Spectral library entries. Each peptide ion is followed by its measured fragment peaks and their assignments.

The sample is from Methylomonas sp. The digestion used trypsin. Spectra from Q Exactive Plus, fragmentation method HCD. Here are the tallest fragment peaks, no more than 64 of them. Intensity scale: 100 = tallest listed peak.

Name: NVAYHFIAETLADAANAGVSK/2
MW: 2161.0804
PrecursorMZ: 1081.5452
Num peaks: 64
110.07 90 immonium H
120.08 13 immonium F
129.10 34 y1-H2O+
130.09 13 y1-NH3+
136.08 22 immonium Y
143.12 20
147.11 21 y1+
155.07 12
175.12 11
186.09 22 internal AN
186.12 39 a2+
214.12 83 b2+
216.13 16 y2-H2O+
234.14 63 y2+
257.14 16 internal HF-CO
257.16 12 a3+
285.13 20 internal HF
285.16 84 b3+
301.13 30 internal YH
333.21 19 y3+
372.17 26 internal AYH
380.21 13
390.24 50 y4+
398.22 12 internal HFI
448.21 29
461.27 41 y5+
519.23 14 internal AYHF
540.26 12
557.28 47 a5+
568.26 12 b5-NH3+
575.31 44 y6+
585.28 77 b5+
632.32 11
646.35 28 y7+
704.35 39 a6+
715.32 16 b6-NH3+
717.39 50 y8+
718.38 11
723.36 16 b13++
732.35 100 b6+
817.43 12
831.45 19
832.41 33 y9+
845.43 51 b7+
858.43 14
887.42 11
903.45 35 y10+
916.47 26 b8+
1016.54 19 y11+
1017.52 12
1045.51 29 b9+
1117.58 31 y12+
1128.55 18 b10-H2O+
1129.53 13 b10-NH3+
1146.57 18 b10+
1246.62 22 y13+
1247.61 11
1317.66 52 y14+
1430.75 44 y15+
1445.71 18 b13+
1446.69 12
1517.72 11
1577.82 31 y16+
1715.84 13
Conf.: secure, 99%

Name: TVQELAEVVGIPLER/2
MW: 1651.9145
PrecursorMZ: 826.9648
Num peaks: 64
101.07 28 immonium Q
104.05 7
110.07 11
120.08 38
129.10 28
133.06 9
136.08 11
147.11 7
173.13 36 a2+
175.12 33 y1+
199.11 22
200.14 23 internal VQ-CO
201.09 9 internal AE
201.12 26 b2+
218.15 14
227.10 36
228.13 15 internal VQ
229.12 9 internal EV
230.11 9 internal QE-CO
240.10 8 internal QE-H2O
242.19 18
243.13 6 internal EL
258.11 40 internal QE
300.15 9 internal AEV
308.17 7
314.17 7 internal ELA
329.18 24 b3+
353.18 7 internal QEL-H2O
354.17 12
357.18 7 internal VQE
358.14 10
371.19 20 internal QEL
418.23 9
425.20 11
429.18 9
440.22 8 b4-H2O+
458.23 22 b4+
497.27 29 y4-NH3+
514.30 100 y4+
553.31 7
624.34 7 b6-H2O+
627.38 16 y5+
660.36 8
684.40 74 y6+
745.32 9
753.38 8 b7-H2O+
771.38 9 b7+
775.38 14
783.47 64 y7+
798.34 8
816.35 17
882.54 42 y8+
888.47 11
897.41 7
915.42 12
944.52 6
1011.58 44 y9+
1062.49 12
1082.62 68 y10+
1161.55 7
1162.56 9
1195.70 23 y11+
1324.75 19 y12+
1384.74 17
Conf.: secure, 99%

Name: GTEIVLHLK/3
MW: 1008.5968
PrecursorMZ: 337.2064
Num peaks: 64
101.07 9
102.06 24 immonium E
110.07 86 immonium H
113.07 41
120.08 25
127.09 11
128.11 5
129.07 24
129.10 22 y1-H2O+
130.09 20 y1-NH3+
131.08 57 a2+
136.08 5
140.07 8
141.07 24 b2-H2O+
147.11 26 y1+
158.09 7
159.08 24 b2+
166.06 10
169.13 5
170.12 6
173.13 75
175.12 19
178.13 6
185.09 6
185.16 32
197.13 60
199.13 5 y3++
201.12 7
203.10 12
213.09 5
213.16 7
215.14 63
221.10 6
223.16 35
225.12 9
231.10 7
234.12 12
242.11 8
243.13 7
249.10 7
251.15 100
255.14 27
260.20 26 y2+
266.12 5
269.16 8
270.11 20 b3-H2O+
272.17 10
305.21 8 y5++
324.19 5
350.22 59 internal VLH
362.18 5
364.23 23 internal LHL
365.19 10
383.19 12 b4-H2O+
397.26 48 y3+
417.27 6 y7-H2O++
435.31 7
454.27 4
463.30 15 internal IVLH
472.29 63
482.26 6 b5-H2O+
510.34 50 y4+
558.26 5
609.41 44 y5+
Conf.: secure, 99%